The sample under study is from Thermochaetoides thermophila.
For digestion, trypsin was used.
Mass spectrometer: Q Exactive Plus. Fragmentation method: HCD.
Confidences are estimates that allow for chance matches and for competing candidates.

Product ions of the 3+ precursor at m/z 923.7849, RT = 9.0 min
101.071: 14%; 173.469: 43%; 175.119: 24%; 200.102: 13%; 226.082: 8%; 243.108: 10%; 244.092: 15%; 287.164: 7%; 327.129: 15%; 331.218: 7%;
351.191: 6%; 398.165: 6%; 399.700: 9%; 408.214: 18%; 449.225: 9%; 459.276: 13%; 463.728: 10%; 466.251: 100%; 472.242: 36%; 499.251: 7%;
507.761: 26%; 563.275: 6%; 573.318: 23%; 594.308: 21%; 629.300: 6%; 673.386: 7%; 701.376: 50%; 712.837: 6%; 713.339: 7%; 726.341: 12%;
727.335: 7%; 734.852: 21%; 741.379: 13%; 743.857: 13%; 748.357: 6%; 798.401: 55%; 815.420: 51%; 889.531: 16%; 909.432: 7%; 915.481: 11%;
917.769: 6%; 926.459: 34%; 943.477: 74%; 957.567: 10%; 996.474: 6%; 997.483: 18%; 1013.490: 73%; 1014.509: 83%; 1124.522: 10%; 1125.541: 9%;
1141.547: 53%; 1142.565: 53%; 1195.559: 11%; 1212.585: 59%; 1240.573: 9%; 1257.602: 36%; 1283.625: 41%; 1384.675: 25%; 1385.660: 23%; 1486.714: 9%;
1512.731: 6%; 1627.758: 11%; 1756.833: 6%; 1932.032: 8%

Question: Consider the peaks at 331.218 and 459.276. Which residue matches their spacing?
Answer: A residue mass of 128.059, that of glutamine (Q), matches the observed gap of 128.058.

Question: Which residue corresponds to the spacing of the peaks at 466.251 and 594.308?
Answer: A residue mass of 128.059, that of glutamine (Q), matches the observed gap of 128.057.

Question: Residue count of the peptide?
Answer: It has 23 residues.

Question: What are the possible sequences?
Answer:
  (tmt)-TQNQNQAQDQTAAQSQGFQPGHR [fairly confident, 90%]

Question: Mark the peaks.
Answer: y1 +R (175.119); y4 +PGH (466.251); y5 +Q (594.308); y6 +F (741.379); y7 +G (798.401); y7 2+ (399.700); y8 +Q (926.459); y8 2+ (463.728); y9 +S (1013.490); y10 +Q (1141.547); y11 +A (1212.585); y12 +A (1283.625); y13 +T (1384.675); y14 +Q (1512.731); y15 +D (1627.758); b1 +(tmt)-T (331.218); b2 +Q (459.276); b3 +N (573.318); b4 +Q (701.376); b5 +N (815.420); b6 +Q (943.477); b7 +A (1014.509); b8 +Q (1142.565); b9 +D (1257.602); b10 +Q (1385.660); b11 +T (1486.714); b14 +AAQ (1756.833); y3-H2O (351.191); y4-NH3 (449.225); y8-NH3 (909.432); y9-NH3 (996.474); y10-NH3 (1124.522); y11-NH3 (1195.559); y14-NH3 2+ (748.357); b7-NH3 (997.483); b8-NH3 (1125.541); b9-NH3 (1240.573); a4 (673.386); a6 (915.481); precursor-H2O 3+ (917.769); internal-QA (200.102); internal-QN (243.108); internal-QD (244.092); Imm-Q (101.071)

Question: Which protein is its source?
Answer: RNB domain-containing protein (CTHT_0027950, G0S7F4, Chaetomium thermophilum), residues 293 to 315.

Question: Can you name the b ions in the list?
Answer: b1, b2, b3, b4, b5, b6, b7, b8, b9, b10, b11 and b14.